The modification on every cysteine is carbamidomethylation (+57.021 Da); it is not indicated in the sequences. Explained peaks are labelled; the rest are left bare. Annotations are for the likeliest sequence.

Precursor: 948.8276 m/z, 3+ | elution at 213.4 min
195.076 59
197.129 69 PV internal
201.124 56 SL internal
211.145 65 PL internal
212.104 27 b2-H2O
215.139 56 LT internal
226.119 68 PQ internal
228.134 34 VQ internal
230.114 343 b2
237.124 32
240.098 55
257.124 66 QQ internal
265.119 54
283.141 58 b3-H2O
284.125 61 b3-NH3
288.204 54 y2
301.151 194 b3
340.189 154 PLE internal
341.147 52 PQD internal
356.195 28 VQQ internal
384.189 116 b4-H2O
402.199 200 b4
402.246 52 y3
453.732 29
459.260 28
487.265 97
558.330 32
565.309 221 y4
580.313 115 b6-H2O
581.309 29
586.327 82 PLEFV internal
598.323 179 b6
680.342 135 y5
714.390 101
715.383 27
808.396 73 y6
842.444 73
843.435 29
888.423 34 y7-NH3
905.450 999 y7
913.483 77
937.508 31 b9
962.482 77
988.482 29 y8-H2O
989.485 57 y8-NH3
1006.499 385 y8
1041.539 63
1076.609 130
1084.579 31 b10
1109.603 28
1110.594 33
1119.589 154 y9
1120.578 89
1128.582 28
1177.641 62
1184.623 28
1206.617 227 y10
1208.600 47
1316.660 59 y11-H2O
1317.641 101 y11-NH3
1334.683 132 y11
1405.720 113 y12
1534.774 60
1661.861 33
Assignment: TQATPVPLEFVQQAQSLTPQDYNLR (confidence 99%)
Modifications: none
Formula: C126H198N34O41
Theoretical neutral mass: 2843.4454 Da
Mass error: +5.5 ppm
Share of listed intensity explained: 78%
Source protein: Protein PRRC1 (PRRC1, Q96M27)
Protein positions: 364-388

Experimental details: The sample originates from Homo sapiens. Sample conditions: material: colon mucosa biopsy (sigmoid); clinical group: ulcerative colitis (non-inflamed tissue); method: nanoLC C18, Q Exactive Plus, positive DDA, label-free. Acquired with HCD fragmentation.